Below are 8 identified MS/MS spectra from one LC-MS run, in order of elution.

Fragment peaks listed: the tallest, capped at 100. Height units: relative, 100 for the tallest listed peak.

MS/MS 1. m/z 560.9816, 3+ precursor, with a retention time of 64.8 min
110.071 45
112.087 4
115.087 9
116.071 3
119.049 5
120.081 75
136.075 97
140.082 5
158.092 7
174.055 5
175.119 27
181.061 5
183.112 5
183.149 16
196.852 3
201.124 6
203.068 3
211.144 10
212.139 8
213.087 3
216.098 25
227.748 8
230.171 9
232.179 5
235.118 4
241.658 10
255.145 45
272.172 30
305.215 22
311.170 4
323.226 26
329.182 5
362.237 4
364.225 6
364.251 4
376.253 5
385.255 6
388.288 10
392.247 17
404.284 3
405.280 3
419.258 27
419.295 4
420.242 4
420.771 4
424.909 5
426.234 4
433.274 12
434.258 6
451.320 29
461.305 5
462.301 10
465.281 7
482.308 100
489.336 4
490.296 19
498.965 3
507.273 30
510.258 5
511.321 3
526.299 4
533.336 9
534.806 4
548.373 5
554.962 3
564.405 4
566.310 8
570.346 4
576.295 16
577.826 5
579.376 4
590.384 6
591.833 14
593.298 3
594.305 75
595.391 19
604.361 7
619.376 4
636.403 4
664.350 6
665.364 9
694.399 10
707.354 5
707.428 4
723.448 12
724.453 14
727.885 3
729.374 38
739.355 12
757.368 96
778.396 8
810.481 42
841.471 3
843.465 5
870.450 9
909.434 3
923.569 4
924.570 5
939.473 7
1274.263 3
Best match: (+304.21)-SDSYISQLPLPR at M+1
Reliability: 0.99
PTMs: a TMTpro tag on the N-terminus
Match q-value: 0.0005
Observed mass: 1679.923 Da (M+1 peak)
Assigned peaks: 175.119 -> y1; 272.172 -> y2; 385.255 -> y3; 482.308 -> y4; 241.658 -> y4²⁺; 595.391 -> y5; 723.448 -> y6; 810.481 -> y7; 923.569 -> y8; 392.247 -> b1; 507.273 -> b2; 594.305 -> b3; 757.368 -> b4; 870.450 -> b5; 158.092 -> y1-NH3; 255.145 -> y2-NH3; 465.281 -> y4-NH3; 576.295 -> b3-H2O; 739.355 -> b4-H2O; 939.473 -> b6-H2O; 364.251 -> a1; 566.310 -> a3; 729.374 -> a4; 183.112 -> int. IS-H2O; 183.149 -> int. LP-CO; 201.124 -> int. IS; 203.068 -> int. DS; 211.144 -> int. LP; 216.098 -> int. SQ; 311.170 -> int. ISQ-H2O; 329.182 -> int. ISQ; 426.234 -> int. SQLP; 112.087 -> imm(R-NH3); 136.075 -> imm(Y); 305.215 -> cleaved tag; 724.453 -> y6 M+1; 924.570 -> y8 M+1

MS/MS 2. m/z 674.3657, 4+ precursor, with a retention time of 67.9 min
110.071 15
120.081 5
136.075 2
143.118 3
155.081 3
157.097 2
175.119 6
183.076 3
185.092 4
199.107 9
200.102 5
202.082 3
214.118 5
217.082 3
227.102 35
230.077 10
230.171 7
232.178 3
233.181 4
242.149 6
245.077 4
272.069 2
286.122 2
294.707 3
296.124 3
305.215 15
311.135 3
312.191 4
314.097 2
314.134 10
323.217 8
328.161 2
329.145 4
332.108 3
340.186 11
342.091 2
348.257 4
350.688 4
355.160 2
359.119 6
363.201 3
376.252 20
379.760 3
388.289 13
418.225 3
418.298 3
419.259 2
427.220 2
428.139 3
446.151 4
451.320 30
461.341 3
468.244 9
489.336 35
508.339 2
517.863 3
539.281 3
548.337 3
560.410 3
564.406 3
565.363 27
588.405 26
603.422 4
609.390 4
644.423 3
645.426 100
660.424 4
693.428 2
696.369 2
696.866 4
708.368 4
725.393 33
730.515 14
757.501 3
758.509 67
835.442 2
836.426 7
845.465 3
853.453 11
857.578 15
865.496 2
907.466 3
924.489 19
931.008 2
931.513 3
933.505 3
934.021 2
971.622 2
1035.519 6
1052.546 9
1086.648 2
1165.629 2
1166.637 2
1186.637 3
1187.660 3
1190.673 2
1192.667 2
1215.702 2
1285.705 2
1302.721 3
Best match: (+304.21)-ALVGLVNDESPEIQAQC(+57.02)NK(+304.21) at M+1
Reliability: 0.99
PTMs: a TMTpro tag on the N-terminus, carbamidomethylation on C17 and a TMTpro tag on K19
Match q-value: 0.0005
Observed mass: 2693.434 Da (M+1 peak)
Assigned peaks: 451.320 -> y1; 565.363 -> y2; 725.393 -> y3; 363.201 -> y3²⁺; 853.453 -> y4; 924.489 -> y5; 1052.546 -> y6; 1165.629 -> y7; 696.369 -> y9²⁺; 376.252 -> b1; 489.336 -> b2; 588.405 -> b3; 645.426 -> b4; 758.509 -> b5; 857.578 -> b6; 971.622 -> b7; 1086.648 -> b8; 1215.702 -> b9; 1302.721 -> b10; 548.337 -> y2-NH3; 708.368 -> y3-NH3; 835.442 -> y4-H2O; 836.426 -> y4-NH3; 907.466 -> y5-NH3; 1035.519 -> y6-NH3; 1285.705 -> b10-NH3; 348.257 -> a1; 461.341 -> a2; 560.410 -> a3; 730.515 -> a5; 157.097 -> int. VG; 185.092 -> int. SP; 199.107 -> int. PE-CO; 200.102 -> int. QA; 202.082 -> int. ND-CO; 214.118 -> int. VN; 217.082 -> int. ES; 227.102 -> int. PE; 230.077 -> int. ND; 242.149 -> int. IQ; 245.077 -> int. DE; 296.124 -> int. ESP-H2O; 314.097 -> int. DES-H2O; 314.134 -> int. ESP; 328.161 -> int. QAQ; 329.145 -> int. VND; 332.108 -> int. DES; 340.186 -> int. PEI; 359.119 -> int. NDE; 427.220 -> int. SPEI; 446.151 -> int. NDES; 468.244 -> int. PEIQ; 539.281 -> int. PEIQA; 305.215 -> cleaved tag; 696.866 -> y9²⁺ M+1; 1166.637 -> y7 M+1

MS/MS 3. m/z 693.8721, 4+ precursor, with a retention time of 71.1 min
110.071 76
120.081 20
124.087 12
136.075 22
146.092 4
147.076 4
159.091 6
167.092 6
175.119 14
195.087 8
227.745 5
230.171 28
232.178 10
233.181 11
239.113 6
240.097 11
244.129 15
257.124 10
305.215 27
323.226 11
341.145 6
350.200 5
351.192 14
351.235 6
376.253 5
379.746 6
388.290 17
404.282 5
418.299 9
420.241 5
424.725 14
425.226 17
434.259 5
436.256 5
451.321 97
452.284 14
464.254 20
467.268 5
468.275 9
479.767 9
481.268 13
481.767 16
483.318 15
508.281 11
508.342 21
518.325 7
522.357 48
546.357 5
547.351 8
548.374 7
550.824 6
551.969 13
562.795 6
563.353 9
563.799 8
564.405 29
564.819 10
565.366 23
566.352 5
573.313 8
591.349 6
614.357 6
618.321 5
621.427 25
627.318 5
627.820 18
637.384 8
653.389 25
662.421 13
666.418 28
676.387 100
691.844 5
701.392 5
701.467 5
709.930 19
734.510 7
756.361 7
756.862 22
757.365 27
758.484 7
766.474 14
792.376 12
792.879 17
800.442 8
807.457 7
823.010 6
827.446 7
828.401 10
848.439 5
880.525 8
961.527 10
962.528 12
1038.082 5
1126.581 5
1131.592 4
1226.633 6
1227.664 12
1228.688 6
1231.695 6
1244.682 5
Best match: (+304.21)-MHQFLYEEEAAQQQLVAK(+304.21) at M+1
Reliability: 0.95
PTMs: a TMTpro tag on the N-terminus and a TMTpro tag on K18
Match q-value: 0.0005
Observed mass: 2771.459 Da (M+1 peak)
Assigned peaks: 451.321 -> y1; 522.357 -> y2; 621.427 -> y3; 734.510 -> y4; 962.528 -> y14²⁺; 436.256 -> b1; 573.313 -> b2; 351.192 -> b3²⁺; 848.439 -> b4; 424.725 -> b4²⁺; 961.527 -> b5; 481.268 -> b5²⁺; 562.795 -> b6²⁺; 627.318 -> b7²⁺; 691.844 -> b8²⁺; 756.361 -> b9²⁺; 618.321 -> b7-H2O²⁺; 110.071 -> imm(H); 120.081 -> imm(F); 136.075 -> imm(Y); 305.215 -> cleaved tag; 425.226 -> b4²⁺ M+1; 481.767 -> b5²⁺ M+1; 627.820 -> b7²⁺ M+1; 756.862 -> b9²⁺ M+1; 757.365 -> b9²⁺ M+2

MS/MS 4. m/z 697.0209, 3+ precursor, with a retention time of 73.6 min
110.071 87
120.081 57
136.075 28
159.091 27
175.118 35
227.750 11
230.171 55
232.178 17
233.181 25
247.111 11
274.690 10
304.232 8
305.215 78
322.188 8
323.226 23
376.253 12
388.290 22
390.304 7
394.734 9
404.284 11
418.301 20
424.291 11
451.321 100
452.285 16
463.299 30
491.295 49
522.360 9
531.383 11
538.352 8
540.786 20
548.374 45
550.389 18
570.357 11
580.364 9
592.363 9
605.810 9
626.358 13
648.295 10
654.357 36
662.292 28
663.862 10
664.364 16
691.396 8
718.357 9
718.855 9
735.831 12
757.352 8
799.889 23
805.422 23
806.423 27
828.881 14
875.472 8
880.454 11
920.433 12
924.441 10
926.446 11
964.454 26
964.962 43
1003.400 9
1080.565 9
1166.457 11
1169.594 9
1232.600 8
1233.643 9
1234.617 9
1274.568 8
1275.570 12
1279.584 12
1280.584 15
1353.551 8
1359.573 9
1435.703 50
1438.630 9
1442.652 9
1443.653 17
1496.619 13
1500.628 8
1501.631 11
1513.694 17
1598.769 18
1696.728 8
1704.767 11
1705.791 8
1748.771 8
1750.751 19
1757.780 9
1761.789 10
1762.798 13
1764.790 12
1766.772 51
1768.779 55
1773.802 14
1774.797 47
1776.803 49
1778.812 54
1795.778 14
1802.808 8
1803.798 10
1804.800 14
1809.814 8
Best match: (+304.21)-WYPEEYEFAPK(+304.21) with a sodium ion in place of a proton (+21.982 Da) (unlocalised)
Reliability: 0.90
Observed mass: 2088.041 Da
Assigned peaks: 451.321 -> y1; 548.374 -> y2; 274.690 -> y2²⁺; 1080.565 -> y6; 540.786 -> y6²⁺; 1435.703 -> y9; 718.357 -> y9²⁺; 1598.769 -> y10; 799.889 -> y10²⁺; 491.295 -> b1; 654.357 -> b2; 880.454 -> b4; 463.299 -> a1; 626.358 -> a2; 120.081 -> imm(F); 136.075 -> imm(Y); 159.091 -> imm(W); 305.215 -> cleaved tag; 718.855 -> y9²⁺ M+1

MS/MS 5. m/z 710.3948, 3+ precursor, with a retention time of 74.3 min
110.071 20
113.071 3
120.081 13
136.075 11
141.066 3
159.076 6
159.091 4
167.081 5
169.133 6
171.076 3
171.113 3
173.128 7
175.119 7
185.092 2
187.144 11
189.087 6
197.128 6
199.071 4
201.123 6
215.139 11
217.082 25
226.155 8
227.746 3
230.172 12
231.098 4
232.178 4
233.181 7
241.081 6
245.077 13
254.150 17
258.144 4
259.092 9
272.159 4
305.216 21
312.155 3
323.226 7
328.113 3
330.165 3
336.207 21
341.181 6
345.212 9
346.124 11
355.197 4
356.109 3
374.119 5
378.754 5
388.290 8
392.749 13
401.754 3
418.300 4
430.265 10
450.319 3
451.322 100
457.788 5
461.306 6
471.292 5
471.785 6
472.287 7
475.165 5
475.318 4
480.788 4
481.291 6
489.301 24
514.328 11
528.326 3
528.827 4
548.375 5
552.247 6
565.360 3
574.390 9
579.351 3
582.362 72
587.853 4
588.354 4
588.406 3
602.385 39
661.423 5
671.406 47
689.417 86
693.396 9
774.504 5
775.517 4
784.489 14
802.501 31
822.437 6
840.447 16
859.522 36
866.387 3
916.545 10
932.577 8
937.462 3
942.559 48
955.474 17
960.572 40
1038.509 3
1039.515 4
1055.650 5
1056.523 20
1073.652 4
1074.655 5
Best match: (+304.21)-PSLSLGTITDEEMK(+304.21)
Reliability: 0.99
PTMs: a TMTpro tag on the N-terminus and a TMTpro tag on K14
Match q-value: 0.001
Observed mass: 2128.163 Da
Assigned peaks: 451.322 -> y1; 582.362 -> y2; 840.447 -> y4; 955.474 -> y5; 1056.523 -> y6; 489.301 -> b2; 602.385 -> b3; 689.417 -> b4; 802.501 -> b5; 859.522 -> b6; 960.572 -> b7; 1073.652 -> b8; 693.396 -> y3-H2O; 822.437 -> y4-H2O; 937.462 -> y5-H2O; 1038.509 -> y6-H2O; 471.292 -> b2-H2O; 671.406 -> b4-H2O; 784.489 -> b5-H2O; 942.559 -> b7-H2O; 1055.650 -> b8-H2O; 461.306 -> a2; 574.390 -> a3; 661.423 -> a4; 774.504 -> a5; 932.577 -> a7; 141.066 -> int. GT-H2O; 159.076 -> int. GT; 171.113 -> int. LG; 173.128 -> int. SL-CO; 187.144 -> int. TI-CO; 189.087 -> int. TD-CO; 197.128 -> int. TI-H2O; 199.071 -> int. TD-H2O; 201.123 -> int. SL; 215.139 -> int. TI; 217.082 -> int. TD; 231.098 -> int. EE-CO; 241.081 -> int. EE-H2O; 245.077 -> int. DE; 254.150 -> int. LGT-H2O; 258.144 -> int. SLG; 259.092 -> int. EE; 272.159 -> int. LGT; 312.155 -> int. ITD-H2O; 328.113 -> int. TDE-H2O; 330.165 -> int. ITD; 346.124 -> int. TDE; 356.109 -> int. DEE-H2O; 374.119 -> int. DEE; 475.165 -> int. TDEE; 305.216 -> cleaved tag; 1039.515 -> y6-H2O M+1; 1074.655 -> b8 M+1

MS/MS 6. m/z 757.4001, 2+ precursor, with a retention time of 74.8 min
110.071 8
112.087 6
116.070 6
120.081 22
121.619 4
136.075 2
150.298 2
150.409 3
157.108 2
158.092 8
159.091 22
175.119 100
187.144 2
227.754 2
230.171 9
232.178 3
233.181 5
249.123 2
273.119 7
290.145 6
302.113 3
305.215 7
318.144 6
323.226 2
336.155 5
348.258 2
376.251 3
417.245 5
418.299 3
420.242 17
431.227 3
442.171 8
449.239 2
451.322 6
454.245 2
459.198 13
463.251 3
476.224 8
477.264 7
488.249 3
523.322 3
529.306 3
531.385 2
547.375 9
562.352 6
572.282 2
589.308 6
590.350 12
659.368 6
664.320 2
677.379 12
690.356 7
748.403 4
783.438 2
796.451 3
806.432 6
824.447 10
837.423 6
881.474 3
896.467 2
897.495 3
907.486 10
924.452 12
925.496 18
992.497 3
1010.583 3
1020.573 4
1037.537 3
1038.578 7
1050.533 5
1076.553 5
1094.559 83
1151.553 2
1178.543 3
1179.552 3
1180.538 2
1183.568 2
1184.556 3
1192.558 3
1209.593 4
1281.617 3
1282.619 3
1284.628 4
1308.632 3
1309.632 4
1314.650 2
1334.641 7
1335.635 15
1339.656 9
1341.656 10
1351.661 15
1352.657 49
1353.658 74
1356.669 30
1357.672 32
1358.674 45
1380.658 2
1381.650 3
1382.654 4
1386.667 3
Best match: (+304.21)-N(+0.98)GISFTIWDR
Reliability: 0.99
PTMs: a TMTpro tag on the N-terminus and deamidation on N1
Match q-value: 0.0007
Observed mass: 1512.786 Da
Assigned peaks: 175.119 -> y1; 290.145 -> y2; 476.224 -> y3; 589.308 -> y4; 690.356 -> y5; 837.423 -> y6; 924.452 -> y7; 1037.537 -> y8; 1094.559 -> y9; 420.242 -> b1; 477.264 -> b2; 590.350 -> b3; 677.379 -> b4; 824.447 -> b5; 925.496 -> b6; 1038.578 -> b7; 157.108 -> y1-H2O; 158.092 -> y1-NH3; 273.119 -> y2-NH3; 459.198 -> y3-NH3; 572.282 -> y4-NH3; 1076.553 -> y9-H2O; 659.368 -> b4-H2O; 806.432 -> b5-H2O; 907.486 -> b6-H2O; 1020.573 -> b7-H2O; 562.352 -> a3; 796.451 -> a5; 897.495 -> a6; 1010.583 -> a7; 748.403 -> parent-H2O²⁺; 249.123 -> int. FT; 302.113 -> int. WD; 318.144 -> int. SFT-H2O; 336.155 -> int. SFT; 449.239 -> int. ISFT; 112.087 -> imm(R-NH3); 120.081 -> imm(F); 159.091 -> imm(W); 305.215 -> cleaved tag

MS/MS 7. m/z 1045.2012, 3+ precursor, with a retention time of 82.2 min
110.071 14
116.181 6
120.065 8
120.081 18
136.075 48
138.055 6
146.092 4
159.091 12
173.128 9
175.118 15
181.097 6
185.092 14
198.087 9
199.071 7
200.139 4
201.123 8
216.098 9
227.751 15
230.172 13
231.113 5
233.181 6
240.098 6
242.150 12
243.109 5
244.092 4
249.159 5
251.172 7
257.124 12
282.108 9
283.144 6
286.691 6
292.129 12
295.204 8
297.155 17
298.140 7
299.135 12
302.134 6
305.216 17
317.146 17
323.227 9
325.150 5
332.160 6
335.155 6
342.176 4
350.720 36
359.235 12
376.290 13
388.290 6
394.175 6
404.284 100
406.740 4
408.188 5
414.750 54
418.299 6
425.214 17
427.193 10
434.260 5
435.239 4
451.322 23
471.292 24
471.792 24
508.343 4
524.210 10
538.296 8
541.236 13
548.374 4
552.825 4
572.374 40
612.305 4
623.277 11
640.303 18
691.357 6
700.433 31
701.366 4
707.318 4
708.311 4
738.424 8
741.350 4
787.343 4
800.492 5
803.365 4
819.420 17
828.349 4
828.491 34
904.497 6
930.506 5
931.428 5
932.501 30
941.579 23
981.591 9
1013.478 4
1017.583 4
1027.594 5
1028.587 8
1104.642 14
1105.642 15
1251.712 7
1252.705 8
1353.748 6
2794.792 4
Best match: (+304.21)-VPAQQLYFTTPSNQNVYQVDSLQST at M+1
Reliability: 0.85
Close rivals: none of these, probability 0.15
PTMs: a TMTpro tag on the N-terminus
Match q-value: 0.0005
Observed mass: 3132.582 Da (M+1 peak)
Assigned peaks: 120.065 -> y1; 335.155 -> y3; 404.284 -> b1; 572.374 -> b3; 700.433 -> b4; 828.491 -> b5; 941.579 -> b6; 1104.642 -> b7; 1251.712 -> b8; 317.146 -> y3-H2O; 376.290 -> a1; 800.492 -> a5; 297.155 -> int. PAQ; 299.135 -> int. PSN; 302.134 -> int. VDS; 342.176 -> int. QNV; 425.214 -> int. PAQQ; 427.193 -> int. PSNQ; 538.296 -> int. PAQQL; 541.236 -> int. PSNQN; 640.303 -> int. PSNQNV; 701.366 -> int. PAQQLY; 120.081 -> imm(F); 136.075 -> imm(Y); 305.216 -> cleaved tag; 1105.642 -> b7 M+1; 1252.705 -> b8 M+1

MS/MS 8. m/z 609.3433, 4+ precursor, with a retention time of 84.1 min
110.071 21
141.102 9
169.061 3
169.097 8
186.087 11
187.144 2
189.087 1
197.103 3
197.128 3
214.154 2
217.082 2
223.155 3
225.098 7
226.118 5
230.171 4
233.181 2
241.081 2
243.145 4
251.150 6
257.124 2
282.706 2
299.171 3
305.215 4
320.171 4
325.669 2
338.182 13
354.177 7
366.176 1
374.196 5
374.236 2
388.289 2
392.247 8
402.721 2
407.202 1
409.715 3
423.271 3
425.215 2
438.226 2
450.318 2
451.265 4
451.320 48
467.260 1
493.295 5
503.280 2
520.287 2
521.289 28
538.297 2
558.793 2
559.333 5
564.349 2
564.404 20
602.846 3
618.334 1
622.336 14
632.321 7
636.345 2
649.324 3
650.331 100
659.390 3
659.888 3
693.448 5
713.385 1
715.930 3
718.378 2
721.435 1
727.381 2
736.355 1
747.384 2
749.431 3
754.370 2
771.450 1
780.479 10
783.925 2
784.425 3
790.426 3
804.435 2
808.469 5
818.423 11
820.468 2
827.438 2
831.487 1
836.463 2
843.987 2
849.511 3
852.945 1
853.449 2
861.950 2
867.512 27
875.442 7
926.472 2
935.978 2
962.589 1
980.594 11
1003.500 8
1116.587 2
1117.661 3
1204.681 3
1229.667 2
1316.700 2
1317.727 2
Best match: (+304.21)-SEEPAGQILSHLSSELK(+304.21) at M+1
Reliability: 0.99
PTMs: a TMTpro tag on the N-terminus and a TMTpro tag on K17
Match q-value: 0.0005
Observed mass: 2433.344 Da (M+1 peak)
Assigned peaks: 451.320 -> y1; 564.404 -> y2; 282.706 -> y2²⁺; 693.448 -> y3; 780.479 -> y4; 867.512 -> y5; 980.594 -> y6; 1117.661 -> y7; 559.333 -> y7²⁺; 1204.681 -> y8; 602.846 -> y8²⁺; 659.390 -> y9²⁺; 715.930 -> y10²⁺; 808.469 -> y12²⁺; 843.987 -> y13²⁺; 392.247 -> b1; 521.289 -> b2; 650.331 -> b3; 747.384 -> b4; 818.423 -> b5; 875.442 -> b6; 1003.500 -> b7; 1116.587 -> b8; 1229.667 -> b9; 1316.700 -> b10; 727.381 -> b11²⁺; 783.925 -> b12²⁺; 827.438 -> b13²⁺; 962.589 -> y6-H2O; 771.450 -> y11-NH3²⁺; 503.280 -> b2-H2O; 632.321 -> b3-H2O; 718.378 -> b11-H2O²⁺; 861.950 -> b14-H2O²⁺; 926.472 -> b15-H2O²⁺; 493.295 -> a2; 622.336 -> a3; 790.426 -> a5; 141.102 -> int. PA-CO; 169.097 -> int. PA; 186.087 -> int. GQ; 189.087 -> int. SE-CO; 197.103 -> int. SH-CO; 217.082 -> int. SE; 223.155 -> int. HL-CO; 225.098 -> int. SH; 226.118 -> int. PAG; 251.150 -> int. HL; 257.124 -> int. AGQ; 299.171 -> int. GQI; 320.171 -> int. LSH-H2O; 338.182 -> int. LSH; 354.177 -> int. PAGQ; 425.215 -> int. SHLS; 451.265 -> int. ILSH; 467.260 -> int. PAGQI; 110.071 -> imm(H); 305.215 -> cleaved tag; 659.888 -> y9²⁺ M+1; 784.425 -> b12²⁺ M+1

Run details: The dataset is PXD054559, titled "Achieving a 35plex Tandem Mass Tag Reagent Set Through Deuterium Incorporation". Sample organism: Homo sapiens. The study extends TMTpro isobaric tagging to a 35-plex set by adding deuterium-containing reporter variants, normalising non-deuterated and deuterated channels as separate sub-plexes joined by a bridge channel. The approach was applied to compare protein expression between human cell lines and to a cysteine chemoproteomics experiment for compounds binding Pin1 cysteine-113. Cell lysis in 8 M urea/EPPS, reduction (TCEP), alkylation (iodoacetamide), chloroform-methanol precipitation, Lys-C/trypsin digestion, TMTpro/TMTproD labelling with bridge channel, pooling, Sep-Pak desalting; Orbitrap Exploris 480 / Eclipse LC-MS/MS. The peptides come from proteins digested with trypsin. Fragmentation was done with HCD.